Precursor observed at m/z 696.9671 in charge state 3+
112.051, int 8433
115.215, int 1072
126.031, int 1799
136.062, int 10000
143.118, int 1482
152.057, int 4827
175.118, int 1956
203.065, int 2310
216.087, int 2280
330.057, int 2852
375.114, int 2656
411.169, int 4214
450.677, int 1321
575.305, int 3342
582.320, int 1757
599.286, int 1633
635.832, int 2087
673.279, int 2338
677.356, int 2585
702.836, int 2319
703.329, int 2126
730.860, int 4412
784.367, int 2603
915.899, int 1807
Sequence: SDGDLVVDVSNEDAPS(ph)PHR
Certainty: 90%
Formula: C82H130N25O37P
Monoisotopic mass: 2087.8797 Da
Matched intensity: 21%
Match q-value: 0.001
Protein: Groucho/TLE N-terminal Q-rich domain-containing protein (A0A913Y7V6)
Neutral mass: 2087.879 Da
Fragment annotation:
575.305  y5-H3PO4
375.114  b4
673.279  y5
702.836  y13-H3PO4++
203.065  b2
175.118  y1

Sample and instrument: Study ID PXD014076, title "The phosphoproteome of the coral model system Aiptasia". Sampled organism(s): Exaiptasia diaphana. Conditions of this sample: material: whole anemones; extract: TiO2 phosphopeptide enrichment after high pH fractionation. The protease used was trypsin. Peaks come from MaxQuant's processed lists, in which most multiply charged fragments are given as 1+.